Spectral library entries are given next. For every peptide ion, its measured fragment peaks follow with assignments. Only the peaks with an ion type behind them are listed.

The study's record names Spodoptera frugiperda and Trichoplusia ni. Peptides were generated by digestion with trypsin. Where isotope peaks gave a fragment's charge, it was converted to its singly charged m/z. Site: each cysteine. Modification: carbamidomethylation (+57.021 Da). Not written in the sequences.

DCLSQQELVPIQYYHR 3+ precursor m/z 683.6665
175.119 -> I=321 y1
183.149 -> I=536 internal PI-CO
211.144 -> I=444 internal PI
216.099 -> I=151 internal SQ
248.070 -> I=276 a2
258.109 -> I=319 internal QE
276.065 -> I=1334 b2
371.192 -> I=239 internal QEL
473.198 -> I=256 internal SQQE
638.306 -> I=491 y4
766.363 -> I=1310 y5
861.340 -> I=483 b7
879.449 -> I=436 y6
976.501 -> I=10000 y7
1075.574 -> I=1136 y8
1188.645 -> I=639 y9
1317.693 -> I=425 y10
Chance of being right: 0.99

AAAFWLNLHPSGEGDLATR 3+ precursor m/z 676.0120
120.081 -> I=908 imm. F
143.082 -> I=2223 b2
159.092 -> I=578 imm. W
214.119 -> I=1448 b3
334.156 -> I=349 internal FW
365.191 -> I=329 internal NLH
414.214 -> I=453 internal WLN
460.288 -> I=802 y4
478.278 -> I=387 internal LNLH
632.333 -> I=439 y6
818.402 -> I=425 y8
905.438 -> I=676 y9
1002.487 -> I=10000 y10
1121.539 -> I=595 y11-H2O
1139.544 -> I=2449 y11
1252.638 -> I=472 y12
1366.674 -> I=1619 y13
1479.757 -> I=2920 y14
1648.811 -> I=388 y15-NH3
1665.837 -> I=3362 y15
1812.917 -> I=2096 y16
Chance of being right: 0.99

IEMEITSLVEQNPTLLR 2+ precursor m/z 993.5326
175.119 -> I=1024 y1
215.139 -> I=1520 a2
243.134 -> I=3218 b2
261.090 -> I=1804 internal EM
288.203 -> I=643 y2
374.174 -> I=1481 b3
390.136 -> I=1122 internal EME
503.216 -> I=1343 b4
599.391 -> I=1715 y5
713.428 -> I=1121 y6
841.493 -> I=1552 y7
970.528 -> I=5630 y8
1069.603 -> I=3701 y9
1182.680 -> I=3408 y10
1269.704 -> I=3130 y11
1370.767 -> I=10000 y12
1483.849 -> I=1680 y13
Chance of being right: 0.99

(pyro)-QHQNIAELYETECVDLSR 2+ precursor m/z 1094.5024
221.103 -> I=740 a2
243.109 -> I=360 internal QN
249.099 -> I=1490 b2
375.235 -> I=2136 y3
377.158 -> I=2727 b3
463.207 -> I=779 a4
491.199 -> I=6841 b4
576.288 -> I=1577 a5
604.283 -> I=3533 b5
675.319 -> I=1840 b6
749.358 -> I=748 y6
804.363 -> I=1940 b7
979.456 -> I=1946 y8
1108.487 -> I=2440 y9
1271.537 -> I=2418 y10
1384.645 -> I=3484 y11
1513.682 -> I=2971 y12
1584.729 -> I=10000 y13
1811.854 -> I=1488 y15
Chance of being right: 0.99